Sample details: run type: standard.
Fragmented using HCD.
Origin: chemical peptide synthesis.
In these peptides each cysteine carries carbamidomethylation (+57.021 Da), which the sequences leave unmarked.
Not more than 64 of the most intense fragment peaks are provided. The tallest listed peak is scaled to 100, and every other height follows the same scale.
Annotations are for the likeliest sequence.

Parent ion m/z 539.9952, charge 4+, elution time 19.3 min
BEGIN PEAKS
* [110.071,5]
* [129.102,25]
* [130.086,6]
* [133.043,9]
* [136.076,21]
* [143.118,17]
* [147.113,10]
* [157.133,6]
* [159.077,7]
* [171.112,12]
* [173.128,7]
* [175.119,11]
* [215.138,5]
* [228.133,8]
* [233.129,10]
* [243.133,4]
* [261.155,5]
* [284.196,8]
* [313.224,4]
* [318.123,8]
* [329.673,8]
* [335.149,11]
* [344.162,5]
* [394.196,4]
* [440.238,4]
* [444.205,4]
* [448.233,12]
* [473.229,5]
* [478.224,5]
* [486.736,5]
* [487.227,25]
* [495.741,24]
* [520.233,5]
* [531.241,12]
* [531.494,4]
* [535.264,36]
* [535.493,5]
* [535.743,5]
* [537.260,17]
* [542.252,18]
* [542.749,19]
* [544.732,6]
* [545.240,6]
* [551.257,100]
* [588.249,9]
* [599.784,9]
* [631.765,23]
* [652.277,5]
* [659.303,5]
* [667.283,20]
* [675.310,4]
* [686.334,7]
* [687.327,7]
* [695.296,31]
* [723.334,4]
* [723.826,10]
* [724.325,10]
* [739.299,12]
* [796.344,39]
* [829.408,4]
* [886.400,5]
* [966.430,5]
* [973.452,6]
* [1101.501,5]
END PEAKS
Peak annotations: 551.26 [b9++], 796.34 [y6], 535.26 [y4], 695.30 [y5], 487.23 [b8++], 136.08 [Y immonium], 542.75 [b9-NH3++], 542.25 [b9-H2O++], 448.23 [b3], 175.12 [y1], 335.15 [y2], 599.78 [b10++], 133.04 [C(cam) immonium], 318.12 [y2-NH3], 686.33 [b5], 159.08 [int. TG], 973.45 [b8], 535.74 [precursor-NH3++++], 110.07 [H immonium], 1101.50 [b9], 478.22 [b8-H2O++], 535.49 [precursor-H2O++++], 394.20 [b6++]
Ranking:
#1 YQRTHTGEQPYTCSICR | secure
Elemental formula: C89H137N29O30S2; Calculated monoisotopic mass: 2155.9528 Da; Neutral mass: 2155.952 Da; Order not shown by the fragments: Y1-R3, T4-H5, G7-E8, S14-I15